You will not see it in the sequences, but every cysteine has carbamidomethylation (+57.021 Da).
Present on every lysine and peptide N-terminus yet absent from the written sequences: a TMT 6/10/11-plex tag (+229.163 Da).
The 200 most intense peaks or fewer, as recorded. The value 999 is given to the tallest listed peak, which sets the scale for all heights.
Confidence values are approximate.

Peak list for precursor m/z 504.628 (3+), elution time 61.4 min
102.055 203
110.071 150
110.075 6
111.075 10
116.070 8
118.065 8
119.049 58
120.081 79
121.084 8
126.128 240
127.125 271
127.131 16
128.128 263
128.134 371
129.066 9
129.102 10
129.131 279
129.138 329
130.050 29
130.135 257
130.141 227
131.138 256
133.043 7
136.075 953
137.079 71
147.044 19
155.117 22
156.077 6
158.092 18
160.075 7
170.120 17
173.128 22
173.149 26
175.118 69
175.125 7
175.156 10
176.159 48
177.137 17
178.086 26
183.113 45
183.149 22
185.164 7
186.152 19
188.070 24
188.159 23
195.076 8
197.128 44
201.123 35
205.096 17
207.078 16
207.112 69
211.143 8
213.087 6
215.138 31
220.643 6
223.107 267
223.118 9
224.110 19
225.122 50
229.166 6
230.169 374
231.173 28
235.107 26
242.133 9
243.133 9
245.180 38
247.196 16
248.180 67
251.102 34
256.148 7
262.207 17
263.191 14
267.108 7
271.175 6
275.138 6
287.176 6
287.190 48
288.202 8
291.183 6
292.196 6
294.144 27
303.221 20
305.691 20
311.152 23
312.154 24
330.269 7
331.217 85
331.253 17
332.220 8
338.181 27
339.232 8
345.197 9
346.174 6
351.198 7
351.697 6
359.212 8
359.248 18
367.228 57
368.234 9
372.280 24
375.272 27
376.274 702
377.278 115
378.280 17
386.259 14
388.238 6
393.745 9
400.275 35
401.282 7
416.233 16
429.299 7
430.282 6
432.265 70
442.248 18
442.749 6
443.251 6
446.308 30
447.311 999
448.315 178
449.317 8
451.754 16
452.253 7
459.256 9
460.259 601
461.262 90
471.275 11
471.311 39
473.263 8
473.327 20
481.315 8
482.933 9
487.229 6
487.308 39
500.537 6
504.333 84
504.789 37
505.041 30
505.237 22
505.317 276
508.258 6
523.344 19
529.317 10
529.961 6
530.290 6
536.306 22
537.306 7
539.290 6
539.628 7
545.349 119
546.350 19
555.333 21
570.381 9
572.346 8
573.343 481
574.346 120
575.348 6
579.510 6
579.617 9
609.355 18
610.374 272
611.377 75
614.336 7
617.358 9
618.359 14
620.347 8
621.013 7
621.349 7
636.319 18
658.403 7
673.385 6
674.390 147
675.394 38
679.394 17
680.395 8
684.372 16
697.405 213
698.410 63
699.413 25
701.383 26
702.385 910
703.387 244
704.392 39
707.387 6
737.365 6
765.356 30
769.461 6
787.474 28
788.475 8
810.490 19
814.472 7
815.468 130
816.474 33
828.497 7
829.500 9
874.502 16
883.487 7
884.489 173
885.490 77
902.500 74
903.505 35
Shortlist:
  TEIELSYAK | 0.99
Modifications: only the fixed ones; Calculated mass: 1510.8649 Da; Matched intensity: 82%; Bond coverage: 8 of 8; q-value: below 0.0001; Protein's organism: Mus musculus; Measured neutral mass: 1510.862 Da; Order taken from the database: none
Peak annotations:
mz,ion
102.055,imm E
126.128,tag reporter
127.125,tag reporter
127.131,tag reporter
128.128,tag reporter
128.134,tag reporter
129.131,tag reporter
129.138,tag reporter
130.135,tag reporter
130.141,tag reporter
131.138,tag reporter
136.075,imm Y
137.079,imm Y M+1
173.128,LS-CO internal
183.113,LS-H2O internal
201.123,LS internal
207.112,YA-CO internal
215.138,EI-CO internal
223.107,SY-CO internal
224.110,SY-CO internal M+1
225.122,EI-H2O internal
230.169,cleaved tag
231.173,cleaved tag M+1
235.107,YA internal
243.133,EI internal
251.102,SY internal
303.221,a1
305.691,y3^2+
331.217,b1
332.220,b1 M+1
359.248,y1-NH3
376.274,y1
377.278,y1 M+1
378.280,y1 M+2
429.299,y2-H2O
430.282,y2-NH3
432.265,a2
442.248,b2-H2O
443.251,IELS internal
447.311,y2
448.315,y2 M+1
449.317,y2 M+2
460.259,b2
461.262,b2 M+1
545.349,a3
546.350,a3 M+1
555.333,b3-H2O
573.343,b3
574.346,b3 M+1
575.348,b3 M+2
610.374,y3
611.377,y3 M+1
674.390,a4
675.394,a4 M+1
679.394,y4-H2O
680.395,y4-H2O M+1
684.372,b4-H2O
697.405,y4
698.410,y4 M+1
699.413,y4 M+2
702.385,b4
703.387,b4 M+1
704.392,b4 M+2
787.474,a5
788.475,a5 M+1
810.490,y5
815.468,b5
816.474,b5 M+1
874.502,a6
884.489,b6-H2O
885.490,b6-H2O M+1
902.500,b6
903.505,b6 M+1

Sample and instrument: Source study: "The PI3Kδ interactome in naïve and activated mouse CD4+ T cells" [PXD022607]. Source organism: Mus musculus. Sample conditions: material: CD4+ T cell blasts; extract: streptavidin affinity purification; mixed: p110δ-AviTag vs control pull-down, unstimulated vs TCR-stimulated. Peptides were produced with trypsin as the protease. MS2 spectra: HCD, acquired on Q Exactive Plus.